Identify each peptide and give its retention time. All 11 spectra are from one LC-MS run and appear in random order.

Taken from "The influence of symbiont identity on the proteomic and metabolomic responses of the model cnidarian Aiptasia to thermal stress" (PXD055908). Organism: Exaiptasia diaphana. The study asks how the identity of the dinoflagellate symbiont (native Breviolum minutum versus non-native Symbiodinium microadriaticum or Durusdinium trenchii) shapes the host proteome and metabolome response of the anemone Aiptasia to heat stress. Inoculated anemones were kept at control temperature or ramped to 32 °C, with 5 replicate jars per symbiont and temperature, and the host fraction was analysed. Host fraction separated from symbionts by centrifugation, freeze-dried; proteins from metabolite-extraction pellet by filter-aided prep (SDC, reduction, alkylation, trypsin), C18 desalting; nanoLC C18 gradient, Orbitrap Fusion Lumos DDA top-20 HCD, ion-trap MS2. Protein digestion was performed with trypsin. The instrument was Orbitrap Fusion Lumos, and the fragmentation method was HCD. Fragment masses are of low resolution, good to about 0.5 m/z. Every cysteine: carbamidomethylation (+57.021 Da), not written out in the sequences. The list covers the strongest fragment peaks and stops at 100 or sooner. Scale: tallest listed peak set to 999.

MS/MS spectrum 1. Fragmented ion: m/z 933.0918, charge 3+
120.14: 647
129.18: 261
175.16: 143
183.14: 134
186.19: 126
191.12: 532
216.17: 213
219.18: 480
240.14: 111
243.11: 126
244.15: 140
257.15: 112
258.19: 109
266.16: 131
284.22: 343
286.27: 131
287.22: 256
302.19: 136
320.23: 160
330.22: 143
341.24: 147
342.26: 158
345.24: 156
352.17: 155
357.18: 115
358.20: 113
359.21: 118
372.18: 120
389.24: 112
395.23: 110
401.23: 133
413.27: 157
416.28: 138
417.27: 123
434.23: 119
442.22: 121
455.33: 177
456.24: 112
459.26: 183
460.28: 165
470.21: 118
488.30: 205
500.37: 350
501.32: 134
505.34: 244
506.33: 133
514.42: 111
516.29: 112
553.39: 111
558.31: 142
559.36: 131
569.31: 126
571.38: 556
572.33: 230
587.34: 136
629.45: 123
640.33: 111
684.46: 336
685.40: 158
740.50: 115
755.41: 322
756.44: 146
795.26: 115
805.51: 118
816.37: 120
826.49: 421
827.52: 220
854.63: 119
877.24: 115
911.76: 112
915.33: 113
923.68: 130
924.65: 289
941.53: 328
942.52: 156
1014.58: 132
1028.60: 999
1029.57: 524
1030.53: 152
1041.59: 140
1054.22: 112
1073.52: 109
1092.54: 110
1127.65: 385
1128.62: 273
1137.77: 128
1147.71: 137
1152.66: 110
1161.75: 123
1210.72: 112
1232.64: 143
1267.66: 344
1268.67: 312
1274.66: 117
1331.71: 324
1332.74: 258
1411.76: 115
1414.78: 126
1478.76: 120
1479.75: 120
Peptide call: AFTNAADGIDDVEFGM(ox)VSDAAIASEHK
Assignment confidence: 99%
Alternatives: none
Fragment ions:
120.14 → F immonium
129.18 → y1-18
191.12 → a2
219.18 → b2
284.22 → y2
286.27 → y5^2+
302.19 → b3-18
320.23 → b3
395.23 → y3-18
413.27 → y3
416.28 → b4-18
434.23 → b4
488.30 → b5-17
500.37 → y4
501.32 → y4 M+1
505.34 → b5
553.39 → y5-18
558.31 → b6-18
571.38 → y5
572.33 → y5 M+1
684.46 → y6
685.40 → y6 M+1
755.41 → y7
756.44 → y7 M+1
826.49 → y8
827.52 → y8 M+1
911.76 → y17^2+
941.53 → y9
942.52 → y9 M+1
1028.60 → y10
1029.57 → y10 M+1
1054.22 → y20^2+
1073.52 → b11-18
1127.65 → y11
1128.62 → y11 M+1
1274.66 → y12
1331.71 → y13
1332.74 → y13 M+1
1478.76 → y14
1479.75 → y14 M+1
Retention time: 59.0 min

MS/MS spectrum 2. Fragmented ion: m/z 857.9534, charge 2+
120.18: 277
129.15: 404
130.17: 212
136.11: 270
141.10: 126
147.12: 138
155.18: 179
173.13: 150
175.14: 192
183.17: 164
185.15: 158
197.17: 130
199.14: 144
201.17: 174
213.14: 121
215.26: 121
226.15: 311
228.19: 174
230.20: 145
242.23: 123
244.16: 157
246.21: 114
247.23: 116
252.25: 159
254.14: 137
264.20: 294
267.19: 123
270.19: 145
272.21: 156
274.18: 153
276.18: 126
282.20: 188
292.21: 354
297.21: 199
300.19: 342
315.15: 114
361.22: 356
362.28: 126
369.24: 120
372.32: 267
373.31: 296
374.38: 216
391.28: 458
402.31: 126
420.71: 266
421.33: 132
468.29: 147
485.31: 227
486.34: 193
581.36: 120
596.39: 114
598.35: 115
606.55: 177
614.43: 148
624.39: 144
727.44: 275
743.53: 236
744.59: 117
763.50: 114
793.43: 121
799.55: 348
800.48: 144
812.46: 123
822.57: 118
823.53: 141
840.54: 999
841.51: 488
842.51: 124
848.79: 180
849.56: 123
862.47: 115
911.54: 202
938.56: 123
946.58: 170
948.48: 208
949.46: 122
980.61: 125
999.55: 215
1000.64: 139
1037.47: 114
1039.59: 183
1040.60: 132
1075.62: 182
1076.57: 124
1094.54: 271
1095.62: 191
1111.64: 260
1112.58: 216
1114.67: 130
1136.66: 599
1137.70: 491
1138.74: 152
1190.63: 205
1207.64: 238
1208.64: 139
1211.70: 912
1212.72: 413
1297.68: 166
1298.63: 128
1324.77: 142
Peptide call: QYVLPDGSQIEIGPAK
Assignment confidence: 99%
Alternatives: none
Fragment ions:
129.15 → y1-18
136.11 → Y immonium
147.12 → y1
201.17 → y2-17
264.20 → a2
274.18 → b2-18
292.21 → b2
297.21 → y3-18
315.15 → y3
372.32 → y4
373.31 → b3-18
391.28 → b3
485.31 → y5
596.39 → y6-18
606.55 → y12^2+
614.43 → y6
727.44 → y7
999.55 → y10
1000.64 → y10 M+1
1114.67 → y11
1211.70 → y12
1212.72 → y12 M+1
1324.77 → y13
Retention time: 55.5 min

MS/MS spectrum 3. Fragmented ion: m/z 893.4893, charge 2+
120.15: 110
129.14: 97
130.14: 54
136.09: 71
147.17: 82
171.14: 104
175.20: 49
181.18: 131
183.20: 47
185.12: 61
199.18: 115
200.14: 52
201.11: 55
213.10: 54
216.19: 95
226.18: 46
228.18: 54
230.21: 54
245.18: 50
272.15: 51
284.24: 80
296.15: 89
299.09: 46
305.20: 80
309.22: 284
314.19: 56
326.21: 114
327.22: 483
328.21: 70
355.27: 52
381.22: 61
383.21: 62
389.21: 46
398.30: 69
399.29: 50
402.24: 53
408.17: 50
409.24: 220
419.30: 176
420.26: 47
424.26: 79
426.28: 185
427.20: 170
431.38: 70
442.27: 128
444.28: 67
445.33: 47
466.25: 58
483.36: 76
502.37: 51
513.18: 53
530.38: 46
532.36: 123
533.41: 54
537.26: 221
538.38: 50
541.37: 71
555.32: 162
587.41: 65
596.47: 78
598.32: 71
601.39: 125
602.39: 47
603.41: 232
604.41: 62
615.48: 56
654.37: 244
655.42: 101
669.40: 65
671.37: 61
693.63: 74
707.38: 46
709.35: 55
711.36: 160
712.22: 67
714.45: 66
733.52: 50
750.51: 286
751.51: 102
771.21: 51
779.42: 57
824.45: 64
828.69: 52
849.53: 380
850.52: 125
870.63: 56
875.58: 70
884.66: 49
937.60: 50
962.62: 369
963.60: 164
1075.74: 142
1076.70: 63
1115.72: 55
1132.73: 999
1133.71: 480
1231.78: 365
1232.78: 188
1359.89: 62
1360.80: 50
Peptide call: (ac)-ADPTQVGLIVFALNSAK
Assignment confidence: 99%
Alternatives: none
Fragment ions:
120.15 → F immonium
129.14 → y1-18
147.17 → y1
305.20 → y3
326.21 → b3
402.24 → y4-17
409.24 → b4-18
419.30 → y4
420.26 → y4 M+1
427.20 → b4
532.36 → y5
533.41 → y5 M+1
537.26 → b5-18
538.38 → b5-18 M+1
555.32 → b5
603.41 → y6
604.41 → y6 M+1
654.37 → b6
655.42 → b6 M+1
711.36 → b7
712.22 → b7 M+1
733.52 → y7-17
750.51 → y7
751.51 → y7 M+1
824.45 → b8
849.53 → y8
850.52 → y8 M+1
884.66 → parent-18^2+
937.60 → b9
962.62 → y9
963.60 → y9 M+1
1075.74 → y10
1076.70 → y10 M+1
1115.72 → y11-17
1132.73 → y11
1133.71 → y11 M+1
1231.78 → y12
1232.78 → y12 M+1
1359.89 → y13
1360.80 → y13 M+1
Retention time: 83.7 min

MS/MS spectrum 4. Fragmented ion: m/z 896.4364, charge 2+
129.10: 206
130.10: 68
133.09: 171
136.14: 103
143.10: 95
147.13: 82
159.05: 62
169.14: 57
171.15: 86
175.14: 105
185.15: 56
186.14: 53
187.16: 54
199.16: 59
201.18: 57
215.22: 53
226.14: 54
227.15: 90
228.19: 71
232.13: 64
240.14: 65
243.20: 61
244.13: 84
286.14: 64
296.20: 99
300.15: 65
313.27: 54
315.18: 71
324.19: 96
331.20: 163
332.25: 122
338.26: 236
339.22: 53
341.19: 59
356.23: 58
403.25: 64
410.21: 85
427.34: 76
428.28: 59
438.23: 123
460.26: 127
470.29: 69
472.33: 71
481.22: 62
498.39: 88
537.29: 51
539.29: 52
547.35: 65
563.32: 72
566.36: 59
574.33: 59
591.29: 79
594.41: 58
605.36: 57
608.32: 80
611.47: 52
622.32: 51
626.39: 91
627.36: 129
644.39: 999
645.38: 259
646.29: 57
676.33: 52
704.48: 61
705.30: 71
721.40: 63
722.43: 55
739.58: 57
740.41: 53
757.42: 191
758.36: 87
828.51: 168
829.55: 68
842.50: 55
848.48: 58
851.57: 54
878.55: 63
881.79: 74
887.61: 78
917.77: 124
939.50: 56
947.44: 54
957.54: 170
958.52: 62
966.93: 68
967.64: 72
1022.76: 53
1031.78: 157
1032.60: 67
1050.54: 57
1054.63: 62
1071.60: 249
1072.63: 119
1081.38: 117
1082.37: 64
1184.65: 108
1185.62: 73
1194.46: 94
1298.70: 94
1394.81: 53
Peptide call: VACYNLNEALPSGANAK
Assignment confidence: 99%
Alternatives: none
Fragment ions:
129.10 → y1-18
136.14 → Y immonium
143.10 → a2
147.13 → y1
171.15 → b2
201.18 → y2-17
313.27 → b3-18
315.18 → y3-17
331.20 → b3
332.25 → y3
403.25 → y4
460.26 → y5
547.35 → y6
591.29 → b5-17
608.32 → b5
626.39 → y7-18
627.36 → y7-17
644.39 → y7
645.38 → y7 M+1
704.48 → b6-17
721.40 → b6
757.42 → y8
758.36 → y8 M+1
828.51 → y9
829.55 → y9 M+1
939.50 → y10-18
947.44 → b8-17
957.54 → y10
958.52 → y10 M+1
1054.63 → y11-17
1071.60 → y11
1072.63 → y11 M+1
1184.65 → y12
1185.62 → y12 M+1
1298.70 → y13
Retention time: 41.8 min

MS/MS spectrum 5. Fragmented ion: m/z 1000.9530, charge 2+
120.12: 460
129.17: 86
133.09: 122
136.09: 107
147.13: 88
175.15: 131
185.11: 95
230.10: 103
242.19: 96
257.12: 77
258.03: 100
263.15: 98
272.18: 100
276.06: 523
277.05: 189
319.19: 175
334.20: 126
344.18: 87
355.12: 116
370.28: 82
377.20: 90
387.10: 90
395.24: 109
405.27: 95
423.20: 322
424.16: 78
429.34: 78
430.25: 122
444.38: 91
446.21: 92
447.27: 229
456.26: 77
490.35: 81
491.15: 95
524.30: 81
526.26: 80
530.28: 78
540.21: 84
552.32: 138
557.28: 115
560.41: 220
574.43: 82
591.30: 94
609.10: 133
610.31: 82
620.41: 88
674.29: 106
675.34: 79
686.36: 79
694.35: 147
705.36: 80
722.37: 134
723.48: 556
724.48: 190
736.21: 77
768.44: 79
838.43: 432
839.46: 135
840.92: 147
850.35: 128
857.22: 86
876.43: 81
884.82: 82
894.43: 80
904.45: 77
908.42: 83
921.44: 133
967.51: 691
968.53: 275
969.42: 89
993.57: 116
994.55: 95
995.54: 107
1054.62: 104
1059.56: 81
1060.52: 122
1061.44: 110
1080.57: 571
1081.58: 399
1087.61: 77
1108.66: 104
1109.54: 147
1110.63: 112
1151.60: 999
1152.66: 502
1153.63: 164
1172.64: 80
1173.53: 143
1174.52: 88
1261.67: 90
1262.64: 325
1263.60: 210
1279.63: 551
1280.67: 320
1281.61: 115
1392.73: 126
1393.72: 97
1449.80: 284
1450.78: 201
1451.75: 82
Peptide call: CDFEGLQAIEDYLQSGR
Assignment confidence: 99%
Alternatives: none
Fragment ions:
120.12 → F immonium
133.09 → a1
136.09 → Y immonium
175.15 → y1
258.03 → b2-18
276.06 → b2
319.19 → y3
395.24 → a3
423.20 → b3
424.16 → b3 M+1
429.34 → y4-18
430.25 → y4-17
447.27 → y4
524.30 → a4
552.32 → b4
560.41 → y5
591.30 → b5-18
609.10 → b5
694.35 → a6
705.36 → y6-18
722.37 → b6
723.48 → y6
724.48 → y6 M+1
838.43 → y7
839.46 → y7 M+1
850.35 → b7
904.45 → b8-17
921.44 → b8
967.51 → y8
968.53 → y8 M+1
1080.57 → y9
1081.58 → y9 M+1
1151.60 → y10
1152.66 → y10 M+1
1262.64 → y11-17
1263.60 → y11-17 M+1
1279.63 → y11
1280.67 → y11 M+1
1392.73 → y12
1393.72 → y12 M+1
1449.80 → y13
1450.78 → y13 M+1
Retention time: 78.3 min

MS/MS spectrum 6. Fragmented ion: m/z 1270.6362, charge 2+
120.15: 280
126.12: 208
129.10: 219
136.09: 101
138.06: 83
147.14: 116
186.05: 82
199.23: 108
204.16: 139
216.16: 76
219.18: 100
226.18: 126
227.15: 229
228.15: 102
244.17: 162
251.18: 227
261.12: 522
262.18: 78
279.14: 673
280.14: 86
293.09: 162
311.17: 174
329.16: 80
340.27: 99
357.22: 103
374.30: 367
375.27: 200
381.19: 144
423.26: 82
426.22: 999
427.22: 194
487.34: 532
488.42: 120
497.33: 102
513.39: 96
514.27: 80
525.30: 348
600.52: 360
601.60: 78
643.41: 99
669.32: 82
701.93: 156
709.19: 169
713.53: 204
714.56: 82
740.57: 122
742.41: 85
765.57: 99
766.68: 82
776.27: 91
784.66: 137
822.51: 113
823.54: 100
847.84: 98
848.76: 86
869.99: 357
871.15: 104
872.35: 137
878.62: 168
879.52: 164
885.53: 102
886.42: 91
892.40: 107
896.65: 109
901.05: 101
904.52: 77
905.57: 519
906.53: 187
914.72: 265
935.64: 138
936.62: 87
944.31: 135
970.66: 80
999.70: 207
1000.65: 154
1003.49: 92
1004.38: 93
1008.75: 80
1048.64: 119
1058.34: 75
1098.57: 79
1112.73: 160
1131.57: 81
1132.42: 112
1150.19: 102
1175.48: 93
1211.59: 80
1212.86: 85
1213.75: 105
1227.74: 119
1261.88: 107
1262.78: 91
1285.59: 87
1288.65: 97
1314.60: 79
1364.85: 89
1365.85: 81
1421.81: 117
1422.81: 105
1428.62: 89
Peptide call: DYFVQSTDYGHDLNTAIILLNK
Assignment confidence: 99%
Alternatives: none
Fragment ions:
120.15 → F immonium
136.09 → Y immonium
147.14 → y1
244.17 → y2-17
251.18 → a2
261.12 → y2 or b2-18
279.14 → b2
357.22 → y3-17
374.30 → y3
426.22 → b3
427.22 → b3 M+1
487.34 → y4
488.42 → y4 M+1
497.33 → a4
525.30 → b4
600.52 → y5
601.60 → y5 M+1
713.53 → y6
714.56 → y6 M+1
784.66 → y7
885.53 → y8
901.05 → y16^2+
905.57 → b16-18^2+
999.70 → y9
1000.65 → y9 M+1
1008.75 → y18^2+
1058.34 → y19^2+
1112.73 → y10
1227.74 → y11
1261.88 → parent-18^2+
1364.85 → y12
1365.85 → y12 M+1
1421.81 → y13
1422.81 → y13 M+1
1428.62 → b12
Retention time: 69.7 min

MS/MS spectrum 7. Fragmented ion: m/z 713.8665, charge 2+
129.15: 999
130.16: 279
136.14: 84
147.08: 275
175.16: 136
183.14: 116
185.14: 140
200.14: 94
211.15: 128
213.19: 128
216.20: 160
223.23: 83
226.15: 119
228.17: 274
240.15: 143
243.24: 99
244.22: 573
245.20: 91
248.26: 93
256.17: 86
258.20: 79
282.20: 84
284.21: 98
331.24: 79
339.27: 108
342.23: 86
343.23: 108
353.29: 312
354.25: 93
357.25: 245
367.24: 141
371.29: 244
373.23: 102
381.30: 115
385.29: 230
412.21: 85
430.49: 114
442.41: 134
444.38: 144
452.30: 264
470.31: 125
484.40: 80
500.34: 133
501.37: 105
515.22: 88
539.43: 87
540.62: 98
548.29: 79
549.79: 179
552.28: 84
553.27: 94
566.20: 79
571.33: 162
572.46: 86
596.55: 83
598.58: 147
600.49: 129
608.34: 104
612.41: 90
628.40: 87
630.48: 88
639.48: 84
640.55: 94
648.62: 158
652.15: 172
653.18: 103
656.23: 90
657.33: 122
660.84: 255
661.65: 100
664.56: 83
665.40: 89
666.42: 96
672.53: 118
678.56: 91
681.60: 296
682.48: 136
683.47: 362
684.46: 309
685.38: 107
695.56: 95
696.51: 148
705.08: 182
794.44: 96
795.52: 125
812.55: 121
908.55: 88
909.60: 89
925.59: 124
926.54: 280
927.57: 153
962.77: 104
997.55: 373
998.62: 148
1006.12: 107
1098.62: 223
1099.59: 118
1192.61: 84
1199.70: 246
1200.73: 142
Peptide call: INTTANQLADHTK
Assignment confidence: 99%
Alternatives: none
Fragment ions:
129.15 → y1-18
147.08 → y1
200.14 → a2
211.15 → b2-17
228.17 → b2
248.26 → y2
367.24 → y3-18
385.29 → y3
412.21 → b4-18
484.40 → b5-17
500.34 → y4
501.37 → b5
571.33 → y5
600.49 → y11^2+
666.42 → y6-18
684.46 → y6
685.38 → y6 M+1
705.08 → parent-18^2+
794.44 → y7-18
812.55 → y7
908.55 → y8-18
926.54 → y8
997.55 → y9
998.62 → y9 M+1
1098.62 → y10
1099.59 → y10 M+1
1199.70 → y11
1200.73 → y11 M+1
Retention time: 16.7 min

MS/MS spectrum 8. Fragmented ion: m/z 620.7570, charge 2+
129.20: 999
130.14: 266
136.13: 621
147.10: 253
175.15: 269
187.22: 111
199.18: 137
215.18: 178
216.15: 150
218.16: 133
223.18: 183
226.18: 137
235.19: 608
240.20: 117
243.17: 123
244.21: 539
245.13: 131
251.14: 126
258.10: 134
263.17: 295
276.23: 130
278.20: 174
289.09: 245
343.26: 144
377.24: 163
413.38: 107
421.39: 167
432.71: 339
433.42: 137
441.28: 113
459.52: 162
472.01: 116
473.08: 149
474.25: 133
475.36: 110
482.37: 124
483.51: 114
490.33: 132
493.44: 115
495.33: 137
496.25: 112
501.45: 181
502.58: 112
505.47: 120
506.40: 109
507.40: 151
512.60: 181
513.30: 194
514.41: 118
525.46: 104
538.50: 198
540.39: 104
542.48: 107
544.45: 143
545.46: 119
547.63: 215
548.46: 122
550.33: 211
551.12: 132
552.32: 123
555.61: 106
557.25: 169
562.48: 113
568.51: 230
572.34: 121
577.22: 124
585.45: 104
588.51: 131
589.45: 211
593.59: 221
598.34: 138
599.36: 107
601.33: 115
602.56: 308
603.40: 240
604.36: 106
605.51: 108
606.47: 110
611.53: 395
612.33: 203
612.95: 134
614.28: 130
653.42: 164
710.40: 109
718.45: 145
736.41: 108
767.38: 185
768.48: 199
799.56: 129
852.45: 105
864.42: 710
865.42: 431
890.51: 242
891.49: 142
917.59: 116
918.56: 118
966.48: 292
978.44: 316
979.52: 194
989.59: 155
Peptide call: YVNPGCEGGCK
Assignment confidence: 99%
Alternatives: none
Fragment ions:
129.20 → y1-18
147.10 → y1
235.19 → a2
263.17 → b2
377.24 → b3
421.39 → y4
432.71 → y8^2+
474.25 → b4
513.30 → b5-18
550.33 → y5
611.53 → parent-18^2+
710.40 → y6
767.38 → y7
864.42 → y8
865.42 → y8 M+1
978.44 → y9
979.52 → y9 M+1
Retention time: 14.2 min

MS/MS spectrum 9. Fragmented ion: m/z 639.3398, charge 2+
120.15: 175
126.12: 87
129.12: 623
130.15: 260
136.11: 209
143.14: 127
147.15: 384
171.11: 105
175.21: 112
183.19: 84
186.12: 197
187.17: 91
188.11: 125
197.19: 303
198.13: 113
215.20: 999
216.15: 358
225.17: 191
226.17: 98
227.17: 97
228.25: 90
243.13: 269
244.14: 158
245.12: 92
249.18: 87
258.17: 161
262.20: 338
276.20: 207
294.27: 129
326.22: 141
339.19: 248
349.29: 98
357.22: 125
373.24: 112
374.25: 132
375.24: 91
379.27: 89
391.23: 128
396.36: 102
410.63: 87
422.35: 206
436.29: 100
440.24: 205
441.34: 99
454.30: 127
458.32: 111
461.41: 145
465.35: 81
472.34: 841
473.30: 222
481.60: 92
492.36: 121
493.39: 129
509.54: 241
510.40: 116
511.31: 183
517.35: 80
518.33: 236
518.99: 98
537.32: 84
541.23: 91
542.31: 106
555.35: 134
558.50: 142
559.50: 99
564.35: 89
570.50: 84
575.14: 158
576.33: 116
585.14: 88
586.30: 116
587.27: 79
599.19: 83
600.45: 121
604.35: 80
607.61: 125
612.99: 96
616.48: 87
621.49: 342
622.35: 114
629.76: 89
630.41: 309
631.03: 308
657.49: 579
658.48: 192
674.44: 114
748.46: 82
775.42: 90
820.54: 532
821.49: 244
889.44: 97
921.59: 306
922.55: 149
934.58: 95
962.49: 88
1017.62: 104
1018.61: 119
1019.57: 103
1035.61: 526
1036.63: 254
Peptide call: EINTYGKPIDK
Assignment confidence: 99%
Alternatives: none
Fragment ions:
129.12 → y1-18
136.11 → Y immonium
147.15 → y1
215.20 → a2
225.17 → b2-18
243.13 → b2
262.20 → y2
339.19 → b3-18
357.22 → b3
375.24 → y3
440.24 → b4-18
454.30 → y4-18
458.32 → b4
472.34 → y4
473.30 → y4 M+1
600.45 → y5
604.35 → b5-17
621.49 → b5
622.35 → b5 M+1
630.41 → parent-18^2+
657.49 → y6
658.48 → y6 M+1
820.54 → y7
821.49 → y7 M+1
921.59 → y8
922.55 → y8 M+1
1017.62 → y9-18
1018.61 → y9-17
1035.61 → y9
1036.63 → y9 M+1
Retention time: 16.8 min

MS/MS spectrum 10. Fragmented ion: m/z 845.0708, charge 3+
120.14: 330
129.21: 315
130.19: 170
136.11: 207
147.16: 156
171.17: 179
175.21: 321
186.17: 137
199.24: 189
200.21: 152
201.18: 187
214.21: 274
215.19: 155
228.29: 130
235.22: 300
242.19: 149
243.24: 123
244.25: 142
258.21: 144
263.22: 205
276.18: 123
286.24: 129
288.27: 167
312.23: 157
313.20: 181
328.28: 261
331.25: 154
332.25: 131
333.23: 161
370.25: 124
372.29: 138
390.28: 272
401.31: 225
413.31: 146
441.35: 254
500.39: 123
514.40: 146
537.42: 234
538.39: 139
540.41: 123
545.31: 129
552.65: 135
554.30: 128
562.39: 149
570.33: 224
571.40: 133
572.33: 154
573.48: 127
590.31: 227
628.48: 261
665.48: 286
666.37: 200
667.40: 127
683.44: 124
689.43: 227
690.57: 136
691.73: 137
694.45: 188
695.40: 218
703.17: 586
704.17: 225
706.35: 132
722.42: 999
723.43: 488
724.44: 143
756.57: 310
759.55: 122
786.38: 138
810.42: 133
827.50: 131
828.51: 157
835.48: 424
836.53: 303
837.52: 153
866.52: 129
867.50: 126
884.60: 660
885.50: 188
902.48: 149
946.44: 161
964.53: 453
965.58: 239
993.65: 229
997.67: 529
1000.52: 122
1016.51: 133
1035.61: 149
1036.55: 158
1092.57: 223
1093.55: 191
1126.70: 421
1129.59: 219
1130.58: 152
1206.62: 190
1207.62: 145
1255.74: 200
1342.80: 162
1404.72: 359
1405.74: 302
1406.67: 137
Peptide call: GSDCGLVNVNIPTNGAEIGGAFGGEK
Assignment confidence: 99%
Alternatives: none
Fragment ions:
120.14 → F immonium
129.21 → y1-18
147.16 → y1
258.21 → y2-18
276.18 → y2
333.23 → y3
372.29 → y4-18
390.28 → y4
537.42 → y5
590.31 → b6
665.48 → y7
689.43 → b7
703.17 → y15^2+
722.42 → y8
723.43 → y8 M+1
759.55 → y16^2+
786.38 → b8-17
835.48 → y9
902.48 → b9
964.53 → y10
965.58 → y10 M+1
1016.51 → b10
1035.61 → y11
1092.57 → y12
1093.55 → y12 M+1
1129.59 → b11 or b24^2+
1206.62 → y13
1207.62 → y13 M+1
1404.72 → y15
1405.74 → y15 M+1
Retention time: 62.5 min

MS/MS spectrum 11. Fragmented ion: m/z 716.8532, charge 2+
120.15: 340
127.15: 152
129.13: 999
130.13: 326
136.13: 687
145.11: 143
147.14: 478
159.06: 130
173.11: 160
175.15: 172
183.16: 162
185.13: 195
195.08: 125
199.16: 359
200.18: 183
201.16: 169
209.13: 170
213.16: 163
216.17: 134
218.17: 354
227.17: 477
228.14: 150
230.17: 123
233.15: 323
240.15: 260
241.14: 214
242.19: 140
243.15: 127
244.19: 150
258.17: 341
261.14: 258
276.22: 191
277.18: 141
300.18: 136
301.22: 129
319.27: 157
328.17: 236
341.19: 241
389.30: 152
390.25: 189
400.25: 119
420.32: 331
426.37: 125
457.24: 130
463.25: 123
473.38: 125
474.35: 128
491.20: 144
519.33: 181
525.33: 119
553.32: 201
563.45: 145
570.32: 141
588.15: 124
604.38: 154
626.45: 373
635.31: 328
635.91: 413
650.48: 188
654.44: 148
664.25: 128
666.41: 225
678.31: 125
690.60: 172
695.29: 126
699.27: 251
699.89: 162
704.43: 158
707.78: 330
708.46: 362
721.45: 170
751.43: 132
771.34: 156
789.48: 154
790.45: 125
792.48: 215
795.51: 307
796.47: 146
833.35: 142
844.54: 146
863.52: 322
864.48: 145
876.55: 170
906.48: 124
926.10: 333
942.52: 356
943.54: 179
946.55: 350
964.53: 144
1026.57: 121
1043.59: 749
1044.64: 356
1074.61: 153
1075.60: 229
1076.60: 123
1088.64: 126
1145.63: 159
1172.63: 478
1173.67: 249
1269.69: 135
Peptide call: YPETFEFVTTAK
Assignment confidence: 99%
Alternatives: none
Fragment ions:
120.15 → F immonium
129.13 → y1-18
147.14 → y1
218.17 → y2
233.15 → a2
261.14 → b2
319.27 → y3
390.25 → b3
420.32 → y4
463.25 → a4
491.20 → b4
519.33 → y5
635.31 → y11^2+
666.41 → y6
707.78 → parent-18^2+
795.51 → y7
796.47 → y7 M+1
942.52 → y8
943.54 → y8 M+1
1026.57 → y9-17
1043.59 → y9
1044.64 → y9 M+1
1172.63 → y10
1173.67 → y10 M+1
1269.69 → y11
Retention time: 51.4 min